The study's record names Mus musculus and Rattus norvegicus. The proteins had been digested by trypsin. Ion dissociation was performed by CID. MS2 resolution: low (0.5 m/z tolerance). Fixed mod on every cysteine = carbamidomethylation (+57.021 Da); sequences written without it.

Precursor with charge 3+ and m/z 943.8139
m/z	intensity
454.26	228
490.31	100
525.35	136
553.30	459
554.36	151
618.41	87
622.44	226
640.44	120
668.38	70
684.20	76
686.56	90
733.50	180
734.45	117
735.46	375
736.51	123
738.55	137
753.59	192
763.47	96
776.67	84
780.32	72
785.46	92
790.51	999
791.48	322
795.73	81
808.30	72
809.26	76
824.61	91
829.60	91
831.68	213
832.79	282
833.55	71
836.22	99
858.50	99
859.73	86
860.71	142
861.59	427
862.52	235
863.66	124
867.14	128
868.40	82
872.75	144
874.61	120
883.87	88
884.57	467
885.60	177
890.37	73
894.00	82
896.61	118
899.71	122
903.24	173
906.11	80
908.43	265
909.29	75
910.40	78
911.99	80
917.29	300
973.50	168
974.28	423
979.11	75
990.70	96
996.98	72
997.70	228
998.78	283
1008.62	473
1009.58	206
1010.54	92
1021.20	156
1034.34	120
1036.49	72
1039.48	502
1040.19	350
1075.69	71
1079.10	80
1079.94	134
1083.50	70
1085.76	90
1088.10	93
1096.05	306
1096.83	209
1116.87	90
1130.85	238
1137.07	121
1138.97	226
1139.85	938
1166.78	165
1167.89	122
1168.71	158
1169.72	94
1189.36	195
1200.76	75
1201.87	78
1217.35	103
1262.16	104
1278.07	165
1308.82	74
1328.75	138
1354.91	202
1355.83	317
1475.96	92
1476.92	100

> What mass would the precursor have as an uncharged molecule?
Using (m/z − 1.00728) × 3, the mass is 2828.420 Da.

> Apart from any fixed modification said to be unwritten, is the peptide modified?
Yes; cyclisation to pyroglutamate on the N-terminus.

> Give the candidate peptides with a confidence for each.
(-17.03)-QTIQVSLMLNGWPVISAFAGDQDVTR (prob. 0.99)

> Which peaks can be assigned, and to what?
454.26,b4
490.31,y4
553.30,b5
554.36,b5+i
618.41,y5
622.44,b6-H2O
640.44,b6
733.50,y6
735.46,b7-H2O
738.55,y14^2
753.59,b7
790.51,y7
791.48,y7+i
831.68,y15^2
832.79,b15^2
861.59,y8
862.52,y8+i
884.57,b8
885.60,b8+i
917.29,y17^2
997.70,b9
1008.62,y9
1009.58,y9+i
1039.48,y19^2
1040.19,b20-H2O^2
1096.05,y20^2
1166.78,y11
1167.89,y11+i
1168.71,b11
1169.72,b11+i
1475.96,y14
1476.92,y14+i

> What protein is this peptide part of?
Cerebellin-1 (Cbln1, Q9R171, Mus musculus), residues 125 to 150; the same sequence is also encoded elsewhere (other genes: 1).

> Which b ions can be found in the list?
b4, b5, b6, b7, b8, b9, b11 and b15.